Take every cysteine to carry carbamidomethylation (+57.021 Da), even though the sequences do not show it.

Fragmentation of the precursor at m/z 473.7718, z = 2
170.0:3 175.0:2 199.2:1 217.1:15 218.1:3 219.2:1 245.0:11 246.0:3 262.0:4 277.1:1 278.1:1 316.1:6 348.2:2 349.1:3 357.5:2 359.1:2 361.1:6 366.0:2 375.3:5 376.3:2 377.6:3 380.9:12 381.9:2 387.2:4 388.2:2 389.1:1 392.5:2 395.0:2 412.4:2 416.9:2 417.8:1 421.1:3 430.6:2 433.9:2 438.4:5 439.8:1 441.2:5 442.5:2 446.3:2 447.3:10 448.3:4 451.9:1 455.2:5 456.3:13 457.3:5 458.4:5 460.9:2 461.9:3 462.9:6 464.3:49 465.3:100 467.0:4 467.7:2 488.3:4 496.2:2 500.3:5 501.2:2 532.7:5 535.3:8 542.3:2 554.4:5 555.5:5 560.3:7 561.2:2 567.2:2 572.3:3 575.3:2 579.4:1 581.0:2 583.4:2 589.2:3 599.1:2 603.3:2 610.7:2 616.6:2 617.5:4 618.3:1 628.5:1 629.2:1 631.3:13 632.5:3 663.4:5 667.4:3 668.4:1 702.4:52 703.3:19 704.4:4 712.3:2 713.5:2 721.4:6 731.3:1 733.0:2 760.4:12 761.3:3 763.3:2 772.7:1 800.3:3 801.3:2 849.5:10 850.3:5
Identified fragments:
447.3 y5
560.3 y6 +I
631.3 y7 +A
702.4 y8 +A
849.5 y9 +F
245.0 b2 +PF
316.1 b3 +A
387.2 b4 +A
500.3 b5 +I
217.1 a2 or y2-NH3
464.3 precursor-H2O++
448.3 y5 M+1
501.2 b5 M+1
561.2 y6 M+1
703.3 y8 M+1
850.3 y9 M+1
First choice: PFAAIVGGSK
Assignment confidence: 99%
Modified residues: none | Chemical formula: C44H71N11O12 | Monoisotopic mass: 945.5284 Da | Precursor mass error: +0.7 ppm | Cleavages seen: 5 of 9 | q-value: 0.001 | Order taken from the database: V6-K10

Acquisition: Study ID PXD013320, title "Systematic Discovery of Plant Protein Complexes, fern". Sample origin: Ceratopteris richardii. Native protein complexes of fern (Ceratopteris richardii) frond extract were separated by size exclusion chromatography to profile co-fractionating proteins. Runs are consecutive fractions of a single separation, with no treatment comparison. The digestion used trypsin. Data were collected on Orbitrap Fusion. Fragment tolerance: 0.5 m/z.